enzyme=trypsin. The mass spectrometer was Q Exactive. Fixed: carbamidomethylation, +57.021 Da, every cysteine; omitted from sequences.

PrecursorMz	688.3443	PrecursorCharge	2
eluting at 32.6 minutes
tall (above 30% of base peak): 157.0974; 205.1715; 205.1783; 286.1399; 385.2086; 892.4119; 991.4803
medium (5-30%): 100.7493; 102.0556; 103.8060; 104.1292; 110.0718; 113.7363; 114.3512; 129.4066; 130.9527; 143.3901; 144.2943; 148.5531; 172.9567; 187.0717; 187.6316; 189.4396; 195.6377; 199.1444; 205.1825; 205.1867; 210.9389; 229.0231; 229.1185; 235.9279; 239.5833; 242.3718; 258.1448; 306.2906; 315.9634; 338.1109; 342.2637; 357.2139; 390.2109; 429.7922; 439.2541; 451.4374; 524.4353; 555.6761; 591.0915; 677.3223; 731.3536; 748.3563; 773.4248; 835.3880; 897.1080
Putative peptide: VGEVVGSAGTEGASR
Chance of being right: 0.99
Other possibilities: nothing close
Molecular formula: C55H94N18O23 | Calculated monoisotopic mass: 1374.6739 Da | Mass error: +0.1 ppm | Backbone bonds with an ion: 8 of 14 | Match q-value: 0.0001 | Precursor neutral mass: 1374.674 Da
Annotated peaks:
102.0556,imm E
157.0974,b2
187.0717,internal GE
199.1444,internal VV
229.1185,internal EV
258.1448,a3
286.1399,b3
357.2139,a4
385.2086,b4
390.2109,y4
677.3223,y7
748.3563,y8
835.3880,y9
892.4119,y10
991.4803,y11